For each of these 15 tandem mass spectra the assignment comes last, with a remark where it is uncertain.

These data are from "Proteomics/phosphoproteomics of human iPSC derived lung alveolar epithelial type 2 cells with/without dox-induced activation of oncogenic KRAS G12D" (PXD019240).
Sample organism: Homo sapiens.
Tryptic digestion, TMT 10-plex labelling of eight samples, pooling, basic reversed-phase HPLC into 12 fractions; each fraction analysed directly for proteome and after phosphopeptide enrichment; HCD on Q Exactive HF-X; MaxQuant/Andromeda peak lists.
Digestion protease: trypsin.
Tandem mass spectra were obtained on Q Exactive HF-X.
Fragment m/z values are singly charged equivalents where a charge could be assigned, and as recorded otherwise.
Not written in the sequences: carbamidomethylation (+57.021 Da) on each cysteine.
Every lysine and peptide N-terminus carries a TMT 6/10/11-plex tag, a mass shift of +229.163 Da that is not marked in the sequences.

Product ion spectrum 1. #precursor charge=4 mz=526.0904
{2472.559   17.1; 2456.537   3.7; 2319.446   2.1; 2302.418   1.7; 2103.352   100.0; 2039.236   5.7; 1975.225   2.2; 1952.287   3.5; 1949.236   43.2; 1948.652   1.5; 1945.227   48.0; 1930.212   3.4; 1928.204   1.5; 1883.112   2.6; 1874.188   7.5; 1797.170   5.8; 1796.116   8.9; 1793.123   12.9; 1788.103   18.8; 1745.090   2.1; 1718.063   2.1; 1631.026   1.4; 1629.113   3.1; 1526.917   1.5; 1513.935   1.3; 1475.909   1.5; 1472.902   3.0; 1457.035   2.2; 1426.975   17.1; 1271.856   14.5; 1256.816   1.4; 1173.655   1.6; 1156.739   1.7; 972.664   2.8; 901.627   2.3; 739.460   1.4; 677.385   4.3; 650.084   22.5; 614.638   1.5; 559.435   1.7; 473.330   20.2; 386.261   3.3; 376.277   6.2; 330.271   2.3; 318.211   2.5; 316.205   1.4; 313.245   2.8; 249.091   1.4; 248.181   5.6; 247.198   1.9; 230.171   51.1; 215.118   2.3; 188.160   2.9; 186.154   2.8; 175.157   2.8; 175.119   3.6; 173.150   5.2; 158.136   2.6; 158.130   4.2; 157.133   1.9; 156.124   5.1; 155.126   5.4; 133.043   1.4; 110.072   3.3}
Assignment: no confident match

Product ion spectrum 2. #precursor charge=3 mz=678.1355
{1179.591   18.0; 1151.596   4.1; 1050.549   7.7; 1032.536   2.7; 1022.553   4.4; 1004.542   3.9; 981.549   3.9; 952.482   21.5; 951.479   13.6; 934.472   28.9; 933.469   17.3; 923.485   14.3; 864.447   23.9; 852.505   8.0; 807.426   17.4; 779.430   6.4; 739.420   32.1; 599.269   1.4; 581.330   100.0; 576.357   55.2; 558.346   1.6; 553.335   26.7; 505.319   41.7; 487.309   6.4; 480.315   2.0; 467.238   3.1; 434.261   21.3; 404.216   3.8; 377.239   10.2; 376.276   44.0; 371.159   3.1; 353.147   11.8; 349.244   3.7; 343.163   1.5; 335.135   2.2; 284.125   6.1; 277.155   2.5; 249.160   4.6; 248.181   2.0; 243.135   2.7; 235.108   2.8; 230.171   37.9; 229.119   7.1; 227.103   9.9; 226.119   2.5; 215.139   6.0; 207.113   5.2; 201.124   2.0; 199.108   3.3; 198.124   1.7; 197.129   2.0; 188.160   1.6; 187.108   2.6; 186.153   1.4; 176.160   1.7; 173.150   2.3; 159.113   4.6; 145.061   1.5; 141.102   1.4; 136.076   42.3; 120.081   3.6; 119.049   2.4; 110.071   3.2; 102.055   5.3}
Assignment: no reliable match

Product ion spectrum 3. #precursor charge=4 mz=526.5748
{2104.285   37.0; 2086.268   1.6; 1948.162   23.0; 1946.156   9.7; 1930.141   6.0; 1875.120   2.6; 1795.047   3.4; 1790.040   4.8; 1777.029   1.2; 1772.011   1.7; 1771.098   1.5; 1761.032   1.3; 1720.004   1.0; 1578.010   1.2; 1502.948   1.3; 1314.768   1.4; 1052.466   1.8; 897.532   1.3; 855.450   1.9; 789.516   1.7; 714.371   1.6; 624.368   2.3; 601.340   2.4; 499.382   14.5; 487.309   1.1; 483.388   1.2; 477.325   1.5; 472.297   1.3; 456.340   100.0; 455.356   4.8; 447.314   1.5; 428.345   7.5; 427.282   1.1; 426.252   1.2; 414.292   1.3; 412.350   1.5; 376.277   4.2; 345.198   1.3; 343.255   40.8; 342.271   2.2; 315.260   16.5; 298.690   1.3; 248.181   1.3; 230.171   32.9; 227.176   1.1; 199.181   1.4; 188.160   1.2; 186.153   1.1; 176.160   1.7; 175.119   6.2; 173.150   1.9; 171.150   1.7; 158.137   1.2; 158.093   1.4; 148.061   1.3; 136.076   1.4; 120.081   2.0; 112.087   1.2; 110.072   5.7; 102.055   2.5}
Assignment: IEELNKEVKASR (confidence 0.65); something else (confidence 0.35)
Marked peaks: 175.12 y1, 789.52 y5, 1502.95 y9, 1761.03 y11, 343.26 b1, 472.30 b2, 601.34 b3, 1314.77 b7, 1771.10 b9, 158.09 y1-NH3, 315.26 a1, 102.06 immonium E, 112.09 immonium R-NH3, 230.17 tag ion

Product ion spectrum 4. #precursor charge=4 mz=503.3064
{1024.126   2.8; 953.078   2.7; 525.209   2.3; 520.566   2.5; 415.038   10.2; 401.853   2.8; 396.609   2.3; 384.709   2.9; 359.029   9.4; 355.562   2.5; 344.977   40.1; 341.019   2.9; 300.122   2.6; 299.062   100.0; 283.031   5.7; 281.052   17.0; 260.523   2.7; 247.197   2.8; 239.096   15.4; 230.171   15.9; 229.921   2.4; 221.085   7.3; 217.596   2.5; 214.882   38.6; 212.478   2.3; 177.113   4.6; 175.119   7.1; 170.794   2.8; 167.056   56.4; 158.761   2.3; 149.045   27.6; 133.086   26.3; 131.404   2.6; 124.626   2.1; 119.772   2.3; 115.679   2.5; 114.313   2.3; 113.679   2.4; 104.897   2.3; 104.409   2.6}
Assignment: no peptide assigned

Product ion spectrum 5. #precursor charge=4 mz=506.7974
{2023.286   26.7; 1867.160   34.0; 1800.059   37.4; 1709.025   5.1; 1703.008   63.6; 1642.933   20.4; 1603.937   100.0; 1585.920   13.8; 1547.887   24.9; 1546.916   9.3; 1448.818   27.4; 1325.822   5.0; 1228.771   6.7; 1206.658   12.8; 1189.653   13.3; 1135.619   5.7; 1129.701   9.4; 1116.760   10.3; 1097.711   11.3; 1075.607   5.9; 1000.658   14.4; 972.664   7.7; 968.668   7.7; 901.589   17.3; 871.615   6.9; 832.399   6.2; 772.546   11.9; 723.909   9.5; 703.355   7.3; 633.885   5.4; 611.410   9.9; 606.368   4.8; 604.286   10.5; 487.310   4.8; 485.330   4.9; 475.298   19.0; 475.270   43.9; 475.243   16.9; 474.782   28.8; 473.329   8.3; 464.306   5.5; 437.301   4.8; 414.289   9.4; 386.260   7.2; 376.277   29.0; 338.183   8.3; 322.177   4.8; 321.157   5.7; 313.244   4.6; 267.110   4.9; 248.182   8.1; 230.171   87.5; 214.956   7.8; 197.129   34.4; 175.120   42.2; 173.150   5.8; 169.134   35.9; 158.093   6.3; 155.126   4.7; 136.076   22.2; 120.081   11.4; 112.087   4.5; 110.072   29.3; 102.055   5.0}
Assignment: unknown

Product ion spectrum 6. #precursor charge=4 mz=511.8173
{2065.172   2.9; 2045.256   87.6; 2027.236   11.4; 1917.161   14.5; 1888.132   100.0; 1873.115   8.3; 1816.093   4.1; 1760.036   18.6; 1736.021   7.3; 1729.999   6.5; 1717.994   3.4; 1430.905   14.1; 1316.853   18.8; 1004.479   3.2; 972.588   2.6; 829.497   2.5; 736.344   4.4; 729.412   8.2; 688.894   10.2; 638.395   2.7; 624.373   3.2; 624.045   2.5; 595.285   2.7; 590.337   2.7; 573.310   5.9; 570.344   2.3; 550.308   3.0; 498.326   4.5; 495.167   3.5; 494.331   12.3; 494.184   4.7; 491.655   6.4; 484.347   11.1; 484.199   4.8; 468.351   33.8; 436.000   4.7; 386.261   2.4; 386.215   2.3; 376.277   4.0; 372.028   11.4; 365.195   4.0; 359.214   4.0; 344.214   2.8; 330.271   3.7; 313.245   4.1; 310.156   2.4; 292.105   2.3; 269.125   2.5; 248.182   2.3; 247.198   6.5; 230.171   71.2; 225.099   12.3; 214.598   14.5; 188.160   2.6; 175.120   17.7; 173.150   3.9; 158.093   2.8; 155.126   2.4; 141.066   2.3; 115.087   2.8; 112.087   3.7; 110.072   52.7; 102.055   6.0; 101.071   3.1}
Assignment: not identified

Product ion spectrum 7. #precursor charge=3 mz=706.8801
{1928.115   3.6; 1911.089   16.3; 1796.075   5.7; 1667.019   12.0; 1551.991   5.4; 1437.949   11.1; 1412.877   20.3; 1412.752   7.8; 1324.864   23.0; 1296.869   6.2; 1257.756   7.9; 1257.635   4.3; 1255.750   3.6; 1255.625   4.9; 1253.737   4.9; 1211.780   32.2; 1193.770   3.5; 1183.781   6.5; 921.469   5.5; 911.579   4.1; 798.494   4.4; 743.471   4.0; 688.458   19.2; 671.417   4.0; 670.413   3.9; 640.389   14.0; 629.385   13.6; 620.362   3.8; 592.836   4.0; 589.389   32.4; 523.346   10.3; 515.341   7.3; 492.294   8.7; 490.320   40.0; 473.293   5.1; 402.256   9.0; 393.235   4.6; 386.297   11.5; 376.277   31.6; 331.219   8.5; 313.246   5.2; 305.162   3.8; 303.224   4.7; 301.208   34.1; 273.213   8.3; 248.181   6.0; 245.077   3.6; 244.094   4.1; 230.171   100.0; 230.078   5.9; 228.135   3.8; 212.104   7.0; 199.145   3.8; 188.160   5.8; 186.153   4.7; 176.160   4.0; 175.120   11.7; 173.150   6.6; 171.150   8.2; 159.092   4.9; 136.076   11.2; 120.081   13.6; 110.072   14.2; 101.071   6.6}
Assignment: unknown

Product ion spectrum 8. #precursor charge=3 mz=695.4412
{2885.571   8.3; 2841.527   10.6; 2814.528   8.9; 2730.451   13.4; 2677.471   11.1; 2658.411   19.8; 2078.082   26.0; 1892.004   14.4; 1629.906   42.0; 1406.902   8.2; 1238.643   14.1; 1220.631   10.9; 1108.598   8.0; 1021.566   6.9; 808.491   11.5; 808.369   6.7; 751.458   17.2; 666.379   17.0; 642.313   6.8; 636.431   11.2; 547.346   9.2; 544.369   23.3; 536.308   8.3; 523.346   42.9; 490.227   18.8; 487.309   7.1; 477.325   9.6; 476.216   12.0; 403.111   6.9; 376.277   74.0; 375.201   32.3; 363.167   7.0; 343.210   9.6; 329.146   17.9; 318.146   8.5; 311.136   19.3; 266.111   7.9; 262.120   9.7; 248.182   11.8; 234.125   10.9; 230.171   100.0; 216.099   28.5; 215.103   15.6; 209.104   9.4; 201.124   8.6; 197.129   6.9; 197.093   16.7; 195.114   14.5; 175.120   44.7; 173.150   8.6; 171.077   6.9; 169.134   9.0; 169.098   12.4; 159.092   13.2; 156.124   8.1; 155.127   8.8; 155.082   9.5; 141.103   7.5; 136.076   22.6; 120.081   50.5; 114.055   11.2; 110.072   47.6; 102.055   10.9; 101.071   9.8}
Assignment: unknown

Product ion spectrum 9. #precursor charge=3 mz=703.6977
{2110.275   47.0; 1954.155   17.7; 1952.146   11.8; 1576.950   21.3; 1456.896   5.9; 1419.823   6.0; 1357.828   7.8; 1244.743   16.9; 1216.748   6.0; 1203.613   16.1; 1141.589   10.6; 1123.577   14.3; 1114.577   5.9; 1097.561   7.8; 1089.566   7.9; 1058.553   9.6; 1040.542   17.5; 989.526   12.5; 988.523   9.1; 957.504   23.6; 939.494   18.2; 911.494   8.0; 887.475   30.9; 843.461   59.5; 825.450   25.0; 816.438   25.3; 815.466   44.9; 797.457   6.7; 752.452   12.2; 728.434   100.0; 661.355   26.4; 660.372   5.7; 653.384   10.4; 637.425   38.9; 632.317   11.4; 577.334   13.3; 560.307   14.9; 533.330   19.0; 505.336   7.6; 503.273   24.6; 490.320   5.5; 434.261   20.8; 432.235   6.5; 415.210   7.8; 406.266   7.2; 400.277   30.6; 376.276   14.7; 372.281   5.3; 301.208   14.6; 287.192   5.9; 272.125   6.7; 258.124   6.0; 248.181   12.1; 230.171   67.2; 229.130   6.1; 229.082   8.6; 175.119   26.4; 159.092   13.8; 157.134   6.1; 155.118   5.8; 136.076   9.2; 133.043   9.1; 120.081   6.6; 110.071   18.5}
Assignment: not identified

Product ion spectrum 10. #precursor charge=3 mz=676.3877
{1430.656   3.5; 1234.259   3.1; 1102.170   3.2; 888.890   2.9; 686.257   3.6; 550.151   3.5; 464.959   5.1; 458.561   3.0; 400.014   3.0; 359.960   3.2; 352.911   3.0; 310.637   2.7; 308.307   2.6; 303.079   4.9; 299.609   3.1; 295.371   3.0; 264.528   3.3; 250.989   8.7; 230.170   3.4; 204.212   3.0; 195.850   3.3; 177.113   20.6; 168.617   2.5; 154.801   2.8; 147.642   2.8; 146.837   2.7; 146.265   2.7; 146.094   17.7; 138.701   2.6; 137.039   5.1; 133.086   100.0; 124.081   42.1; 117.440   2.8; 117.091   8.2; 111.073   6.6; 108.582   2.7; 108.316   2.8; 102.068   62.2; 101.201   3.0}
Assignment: unidentified

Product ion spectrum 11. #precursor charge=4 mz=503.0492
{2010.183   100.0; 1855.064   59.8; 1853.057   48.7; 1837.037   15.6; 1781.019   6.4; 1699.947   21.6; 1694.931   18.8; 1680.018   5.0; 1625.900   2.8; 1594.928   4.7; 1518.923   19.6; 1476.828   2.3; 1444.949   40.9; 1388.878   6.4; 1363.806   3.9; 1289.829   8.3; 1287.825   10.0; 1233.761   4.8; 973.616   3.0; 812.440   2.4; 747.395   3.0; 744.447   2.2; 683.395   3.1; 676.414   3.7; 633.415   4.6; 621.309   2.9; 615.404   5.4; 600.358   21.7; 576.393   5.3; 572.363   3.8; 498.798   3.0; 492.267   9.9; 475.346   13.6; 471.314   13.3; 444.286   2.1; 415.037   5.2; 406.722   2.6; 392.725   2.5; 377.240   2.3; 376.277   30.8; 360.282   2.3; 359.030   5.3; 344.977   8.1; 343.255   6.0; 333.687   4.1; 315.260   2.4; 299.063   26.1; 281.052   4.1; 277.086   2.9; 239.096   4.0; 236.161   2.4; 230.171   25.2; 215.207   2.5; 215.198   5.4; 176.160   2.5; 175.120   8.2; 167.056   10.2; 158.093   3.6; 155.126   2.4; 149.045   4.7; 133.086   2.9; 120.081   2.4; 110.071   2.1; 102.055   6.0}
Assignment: FDESGKGKGIAGR (confidence 0.75); something else (confidence 0.25)
Marked peaks: 175.12 y1, 444.29 y7(2+), 1388.88 y10, 377.24 b1, 492.27 b2, 621.31 b3, 158.09 y1-NH3, 498.80 prec-NH3(4+), 102.06 immonium E, 120.08 immonium F, 230.17 tag ion

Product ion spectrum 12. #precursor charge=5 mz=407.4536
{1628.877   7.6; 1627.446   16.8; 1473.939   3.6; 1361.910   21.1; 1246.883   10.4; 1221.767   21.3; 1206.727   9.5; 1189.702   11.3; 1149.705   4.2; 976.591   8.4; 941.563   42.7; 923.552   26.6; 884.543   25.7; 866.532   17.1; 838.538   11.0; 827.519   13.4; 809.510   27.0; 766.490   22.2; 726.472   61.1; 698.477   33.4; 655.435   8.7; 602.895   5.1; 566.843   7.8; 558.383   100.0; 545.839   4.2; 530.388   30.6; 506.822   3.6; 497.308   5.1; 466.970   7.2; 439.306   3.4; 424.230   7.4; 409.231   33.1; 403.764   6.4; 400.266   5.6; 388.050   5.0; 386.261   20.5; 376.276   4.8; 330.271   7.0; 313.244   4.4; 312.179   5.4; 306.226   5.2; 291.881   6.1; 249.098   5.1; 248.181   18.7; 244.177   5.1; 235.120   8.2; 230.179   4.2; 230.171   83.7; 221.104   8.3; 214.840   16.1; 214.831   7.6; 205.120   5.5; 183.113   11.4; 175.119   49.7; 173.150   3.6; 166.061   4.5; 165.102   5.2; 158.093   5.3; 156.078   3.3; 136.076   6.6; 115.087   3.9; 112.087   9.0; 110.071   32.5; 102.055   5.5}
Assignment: no peptide assigned

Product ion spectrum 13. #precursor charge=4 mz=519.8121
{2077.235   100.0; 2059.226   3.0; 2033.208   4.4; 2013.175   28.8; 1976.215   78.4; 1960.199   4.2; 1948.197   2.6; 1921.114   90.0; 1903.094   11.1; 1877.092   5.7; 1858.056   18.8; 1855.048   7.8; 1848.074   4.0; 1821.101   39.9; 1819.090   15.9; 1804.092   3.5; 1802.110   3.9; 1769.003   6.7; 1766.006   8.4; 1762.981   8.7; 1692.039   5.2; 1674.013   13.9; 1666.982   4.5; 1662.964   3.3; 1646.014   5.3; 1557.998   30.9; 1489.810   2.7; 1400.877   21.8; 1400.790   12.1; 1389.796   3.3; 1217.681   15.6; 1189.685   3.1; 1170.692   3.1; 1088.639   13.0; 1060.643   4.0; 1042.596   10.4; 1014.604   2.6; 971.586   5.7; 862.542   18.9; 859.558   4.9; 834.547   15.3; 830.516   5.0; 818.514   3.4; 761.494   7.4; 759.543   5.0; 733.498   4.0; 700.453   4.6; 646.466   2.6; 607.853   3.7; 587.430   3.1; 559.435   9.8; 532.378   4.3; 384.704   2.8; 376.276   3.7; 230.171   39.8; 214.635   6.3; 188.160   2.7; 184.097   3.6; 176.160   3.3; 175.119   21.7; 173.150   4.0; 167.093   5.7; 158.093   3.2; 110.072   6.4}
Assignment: not identified

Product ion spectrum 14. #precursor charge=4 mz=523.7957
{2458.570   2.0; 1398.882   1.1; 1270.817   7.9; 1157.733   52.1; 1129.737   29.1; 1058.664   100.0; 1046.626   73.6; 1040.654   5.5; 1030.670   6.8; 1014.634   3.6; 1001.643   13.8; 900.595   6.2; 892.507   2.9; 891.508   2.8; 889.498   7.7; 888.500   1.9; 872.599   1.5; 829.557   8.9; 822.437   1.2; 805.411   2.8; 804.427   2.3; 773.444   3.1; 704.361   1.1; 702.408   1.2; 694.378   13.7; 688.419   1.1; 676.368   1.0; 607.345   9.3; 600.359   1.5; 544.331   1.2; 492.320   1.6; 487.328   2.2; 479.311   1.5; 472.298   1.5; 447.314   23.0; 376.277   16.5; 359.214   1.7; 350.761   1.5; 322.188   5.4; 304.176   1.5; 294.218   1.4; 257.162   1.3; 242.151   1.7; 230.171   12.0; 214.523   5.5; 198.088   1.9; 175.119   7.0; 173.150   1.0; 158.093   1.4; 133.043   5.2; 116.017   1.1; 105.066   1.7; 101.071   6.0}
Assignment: VASGCLDINSSVKGAR (confidence 0.60); ELQRMLDTEKQSR (confidence 0.05); something else (confidence 0.35)
Different peptides fit this precursor.
Marked peaks, taking the likeliest candidate: 175.12 y1, 544.33 b4, 704.36 b5, 158.09 y1-NH3, 676.37 a5, 133.04 immonium C(cam), 230.17 tag ion

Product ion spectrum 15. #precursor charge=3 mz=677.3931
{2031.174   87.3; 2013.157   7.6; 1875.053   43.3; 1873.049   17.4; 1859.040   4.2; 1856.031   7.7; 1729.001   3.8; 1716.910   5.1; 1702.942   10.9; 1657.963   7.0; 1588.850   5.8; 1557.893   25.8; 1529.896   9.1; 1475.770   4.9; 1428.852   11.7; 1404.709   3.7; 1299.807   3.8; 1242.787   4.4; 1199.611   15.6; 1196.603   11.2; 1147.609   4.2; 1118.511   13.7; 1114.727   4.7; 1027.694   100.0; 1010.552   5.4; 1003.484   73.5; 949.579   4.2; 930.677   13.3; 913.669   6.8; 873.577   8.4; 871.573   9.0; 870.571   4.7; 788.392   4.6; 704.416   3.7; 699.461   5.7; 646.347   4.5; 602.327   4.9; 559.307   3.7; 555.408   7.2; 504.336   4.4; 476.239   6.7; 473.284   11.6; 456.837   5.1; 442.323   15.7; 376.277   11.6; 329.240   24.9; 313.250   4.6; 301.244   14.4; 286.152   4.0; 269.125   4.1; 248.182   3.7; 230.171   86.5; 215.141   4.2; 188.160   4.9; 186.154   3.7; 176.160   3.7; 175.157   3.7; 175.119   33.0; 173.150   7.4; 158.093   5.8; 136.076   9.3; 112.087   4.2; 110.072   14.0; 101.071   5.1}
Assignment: none found